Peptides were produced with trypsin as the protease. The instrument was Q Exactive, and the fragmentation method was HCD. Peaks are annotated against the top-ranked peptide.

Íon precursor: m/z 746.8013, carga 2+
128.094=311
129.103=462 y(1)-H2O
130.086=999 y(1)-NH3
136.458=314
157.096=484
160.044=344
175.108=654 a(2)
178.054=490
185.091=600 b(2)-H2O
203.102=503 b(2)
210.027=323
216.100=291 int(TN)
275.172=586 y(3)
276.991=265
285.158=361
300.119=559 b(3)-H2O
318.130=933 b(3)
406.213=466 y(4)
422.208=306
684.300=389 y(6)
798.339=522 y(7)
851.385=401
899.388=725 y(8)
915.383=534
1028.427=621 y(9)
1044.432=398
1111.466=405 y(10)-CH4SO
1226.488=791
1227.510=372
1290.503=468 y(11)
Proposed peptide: TTDM(ox)ETNYDMGAK
Certainty: fairly high
Other contenders: TTDMETNYDM(ox)GAK, very low
Same sequence; the site is what is uncertain.
Modified residues: oxidation on M4 | Elemental formula: C59H93N15O26S2 | Error: +1.5 ppm | Cleavages seen: 8 of 12 | Measured neutral mass: 1491.588 Da | Residues the ladder does not order: Y8-D9, G11-K13